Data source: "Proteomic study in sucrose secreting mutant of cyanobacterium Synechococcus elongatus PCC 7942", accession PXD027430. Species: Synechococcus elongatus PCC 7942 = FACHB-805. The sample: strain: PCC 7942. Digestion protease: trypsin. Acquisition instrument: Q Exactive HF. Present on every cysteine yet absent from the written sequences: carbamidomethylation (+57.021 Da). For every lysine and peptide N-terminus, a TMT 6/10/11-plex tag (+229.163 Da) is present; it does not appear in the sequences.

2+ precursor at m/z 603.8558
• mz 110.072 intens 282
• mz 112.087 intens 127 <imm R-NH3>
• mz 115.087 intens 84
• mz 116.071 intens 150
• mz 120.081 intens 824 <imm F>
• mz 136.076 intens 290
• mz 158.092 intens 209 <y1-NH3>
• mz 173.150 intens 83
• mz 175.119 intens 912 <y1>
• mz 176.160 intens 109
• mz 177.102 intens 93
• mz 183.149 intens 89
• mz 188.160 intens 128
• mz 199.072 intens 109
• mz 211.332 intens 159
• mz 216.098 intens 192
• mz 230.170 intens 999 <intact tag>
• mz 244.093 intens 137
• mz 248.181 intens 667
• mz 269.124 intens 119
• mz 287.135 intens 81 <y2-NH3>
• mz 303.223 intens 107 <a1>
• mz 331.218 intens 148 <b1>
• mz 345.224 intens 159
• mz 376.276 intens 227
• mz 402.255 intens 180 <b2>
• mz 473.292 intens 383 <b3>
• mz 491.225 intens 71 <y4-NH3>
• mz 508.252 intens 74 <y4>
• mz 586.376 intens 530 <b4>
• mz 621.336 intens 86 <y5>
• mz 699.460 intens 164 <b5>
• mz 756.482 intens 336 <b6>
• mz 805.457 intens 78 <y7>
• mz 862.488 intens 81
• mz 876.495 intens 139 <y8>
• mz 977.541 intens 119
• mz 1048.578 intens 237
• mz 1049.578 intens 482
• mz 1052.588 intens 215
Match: TAALLGFER
Assignment confidence: 99%
Modifications: only the fixed ones | Matched intensity: 56%